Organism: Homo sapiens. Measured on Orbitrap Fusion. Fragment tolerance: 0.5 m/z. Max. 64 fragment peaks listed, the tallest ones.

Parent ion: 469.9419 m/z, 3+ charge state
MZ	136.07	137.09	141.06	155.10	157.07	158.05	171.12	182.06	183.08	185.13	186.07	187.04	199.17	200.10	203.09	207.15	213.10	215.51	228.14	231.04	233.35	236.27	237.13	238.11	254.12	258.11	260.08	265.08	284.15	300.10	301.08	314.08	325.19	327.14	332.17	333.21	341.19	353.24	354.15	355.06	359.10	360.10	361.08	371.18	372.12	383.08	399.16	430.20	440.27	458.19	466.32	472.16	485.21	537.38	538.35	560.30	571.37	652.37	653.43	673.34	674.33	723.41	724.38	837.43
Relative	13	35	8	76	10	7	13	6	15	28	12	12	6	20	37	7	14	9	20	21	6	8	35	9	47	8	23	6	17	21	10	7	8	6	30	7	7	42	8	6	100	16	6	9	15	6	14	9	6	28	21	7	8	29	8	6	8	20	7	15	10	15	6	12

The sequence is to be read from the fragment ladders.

The precursor at m/z 469.9419, charge 3+, has a neutral mass of 1406.804 Da.

y series, C-terminal residue first, counted from water plus a proton (19.018):
y? 155.10: +136.08 = a stretch of undetermined residues
y? 254.12: +99.02 = V
y? 353.24: +99.12 = V
y? 466.32: +113.08 = L/I
y? 537.38: +71.06 = A
y? 652.37: +114.99 = D
y? 723.41: +71.04 = A
y? 837.43: +114.02 = N
MH+ minus the last y ion: 570.38 = a stretch of undetermined residues

b ladder, starting at 1.007 for a proton, read from the N-terminus:
b2 231.04: +230.03 = a gap that fits D + D, or E + T, or M + V (order open)
b3 359.10: +128.06 = K/Q
b4 458.19: +99.09 = V
b5 571.37: +113.18 = L/I

Putting the steps together: [230.03 Da](K/Q)VLNADALVV[136.08 Da]. This is not a full sequence. L is written for L/I.

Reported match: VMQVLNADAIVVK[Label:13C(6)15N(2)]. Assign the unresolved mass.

The gap of 230.03 is VM, calculated 230.109.
The gap of 136.08 is K[Label:13C(6)15N(2)], calculated 136.109.
Calculated mass 1406.805 Da; observed 1406.804 Da.

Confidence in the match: firm
Peak identities: y1 = 155.10, y2 = 254.12, y3 = 353.24, y4 = 466.32, y5 = 537.38, y6 = 652.37, y7 = 723.41, y8 = 837.43, b2 = 231.04, b3 = 359.10, b4 = 458.19, b5 = 571.37, y1-H2O = 137.09, y2-NH3 = 237.13, b2-H2O = 213.10, b3-H2O = 341.19, b4-H2O = 440.27, a2 = 203.09, a4 = 430.20, y3 13C = 354.15, b3 13C = 360.10, y5 13C = 538.35, y6 13C = 653.43, y7 13C = 724.38